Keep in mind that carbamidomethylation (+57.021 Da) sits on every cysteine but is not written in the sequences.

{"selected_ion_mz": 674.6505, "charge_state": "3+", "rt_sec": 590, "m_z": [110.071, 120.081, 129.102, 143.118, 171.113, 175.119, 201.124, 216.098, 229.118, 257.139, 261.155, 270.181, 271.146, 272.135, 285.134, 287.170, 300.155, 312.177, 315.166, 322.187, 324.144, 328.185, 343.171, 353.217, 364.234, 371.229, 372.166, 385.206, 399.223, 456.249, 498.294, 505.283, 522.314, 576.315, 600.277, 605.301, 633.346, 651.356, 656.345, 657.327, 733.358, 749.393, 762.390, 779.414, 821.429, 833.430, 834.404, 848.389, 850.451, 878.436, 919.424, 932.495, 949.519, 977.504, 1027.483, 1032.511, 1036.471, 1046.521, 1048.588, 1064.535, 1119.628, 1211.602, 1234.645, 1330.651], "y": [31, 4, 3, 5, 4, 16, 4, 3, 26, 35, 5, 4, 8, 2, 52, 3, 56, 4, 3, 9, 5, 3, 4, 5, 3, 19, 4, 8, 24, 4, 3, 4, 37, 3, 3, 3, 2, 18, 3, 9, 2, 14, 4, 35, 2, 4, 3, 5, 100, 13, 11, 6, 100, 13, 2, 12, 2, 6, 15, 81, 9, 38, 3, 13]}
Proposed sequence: LIHGLSMSM(ox)DSEEAMINK, medium; or LIHGLSM(ox)SMDSEEAMINK, very low
The doubt is over which residue is modified.
Peaks accounted for (best match): 110.071 immonium H | 261.155 y2 | 505.283 y4 | 834.404 y7 | 576.315 y5 | 129.102 y1-H2O | 364.234 b3 | 821.429 b8-H2O | 1036.471 y9

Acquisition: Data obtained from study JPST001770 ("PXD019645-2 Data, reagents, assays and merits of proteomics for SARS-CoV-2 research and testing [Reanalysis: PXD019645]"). The study provides deep-scale proteomes of cell lines used in SARS-CoV-2 research (Calu-3, Caco-2, ACE2-transfected A549 and Vero E6) and follows proteome changes in Vero E6 cells on viral infection. It also builds spectral libraries for DIA and PRM assays of SARS-CoV-2 proteins. Cleaved with trypsin. The measurements were made on Orbitrap Fusion Lumos.